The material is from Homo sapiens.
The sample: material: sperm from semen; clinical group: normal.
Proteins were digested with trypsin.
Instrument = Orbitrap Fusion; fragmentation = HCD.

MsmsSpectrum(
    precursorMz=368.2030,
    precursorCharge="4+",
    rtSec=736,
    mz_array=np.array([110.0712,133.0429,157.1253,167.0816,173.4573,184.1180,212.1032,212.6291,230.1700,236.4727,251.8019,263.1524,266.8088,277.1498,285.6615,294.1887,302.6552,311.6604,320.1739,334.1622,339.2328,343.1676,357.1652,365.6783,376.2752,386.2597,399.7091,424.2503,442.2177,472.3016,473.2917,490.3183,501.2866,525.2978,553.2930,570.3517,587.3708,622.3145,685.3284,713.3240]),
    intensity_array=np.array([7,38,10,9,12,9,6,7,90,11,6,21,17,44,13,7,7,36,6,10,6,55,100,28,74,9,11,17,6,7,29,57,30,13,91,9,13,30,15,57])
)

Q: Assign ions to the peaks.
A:
376.2752 → y1
490.3183 → y2
587.3708 → y3
294.1887 → y3^2+
184.1180 → b1^2+
424.2503 → b2
212.6291 → b2^2+
553.2930 → b3
277.1498 → b3^2+
713.3240 → b4
357.1652 → b4^2+
442.2177 → b6^2+
473.2917 → y2-17
339.2328 → a1
525.2978 → a3
685.3284 → a4
212.1032 → int PN
110.0712 → Imm-H
133.0429 → Imm-C(cam)
230.1700 → cleaved tag

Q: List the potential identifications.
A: (+229.16)-HGEC(+57.02)IGPNK(+229.16) - 99%

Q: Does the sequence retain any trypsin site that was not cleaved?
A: It has none.

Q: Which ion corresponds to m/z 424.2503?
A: m/z 424.2503 is identified as b2, representing the first 2 residues (HG), charge 1+.

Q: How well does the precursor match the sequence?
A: Theory gives m/z 368.2038; the error is then -2.3 ppm.

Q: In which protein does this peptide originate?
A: Nephronectin (NPNT, Q6UXI9), residues 66 to 74.